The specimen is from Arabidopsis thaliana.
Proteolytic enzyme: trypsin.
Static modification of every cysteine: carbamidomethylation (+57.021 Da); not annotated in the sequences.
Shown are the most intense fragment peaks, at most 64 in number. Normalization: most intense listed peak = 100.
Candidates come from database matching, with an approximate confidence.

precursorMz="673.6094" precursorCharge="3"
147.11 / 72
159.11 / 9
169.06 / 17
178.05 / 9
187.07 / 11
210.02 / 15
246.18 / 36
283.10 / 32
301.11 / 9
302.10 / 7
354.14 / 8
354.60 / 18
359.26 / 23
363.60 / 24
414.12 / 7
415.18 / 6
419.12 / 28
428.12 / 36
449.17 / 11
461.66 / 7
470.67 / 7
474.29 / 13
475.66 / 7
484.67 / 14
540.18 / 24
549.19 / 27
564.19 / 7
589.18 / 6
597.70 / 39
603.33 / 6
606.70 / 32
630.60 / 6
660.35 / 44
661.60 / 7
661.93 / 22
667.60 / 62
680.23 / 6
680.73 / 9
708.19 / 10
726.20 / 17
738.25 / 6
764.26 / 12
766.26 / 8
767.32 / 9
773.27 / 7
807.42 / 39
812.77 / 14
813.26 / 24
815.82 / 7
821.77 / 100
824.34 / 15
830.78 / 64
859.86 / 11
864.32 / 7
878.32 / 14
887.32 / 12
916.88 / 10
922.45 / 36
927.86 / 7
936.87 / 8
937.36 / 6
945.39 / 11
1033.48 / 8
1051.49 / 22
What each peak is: 147.11 (y1), 246.18 (y2), 359.26 (y3), 474.29 (y4), 603.33 (y5), 660.35 (y6), 807.42 (y7), 922.45 (y8), 1051.49 (y9), 767.32 (y13 2+), 824.34 (y14 2+), 859.86 (y15 2+), 916.88 (y16 2+), 945.39 (y17 2+), 187.07 (b2), 301.11 (b3), 726.20 (b7), 1033.48 (y9-H2O), 815.82 (y14-NH3 2+), 936.87 (y17-NH3 2+), 169.06 (b2-H2O), 283.10 (b3-H2O), 354.14 (b4-H2O), 708.19 (b7-H2O), 667.60 (precursor-H2O 3+), 302.10 (GED internal), 415.18 (GEDI internal), 449.17 (EDFG internal)
Proposed sequence: EGNANSDEIEDFGEDIVK plus a calcium ion in place of two protons (+37.947 Da), site not determined (90%)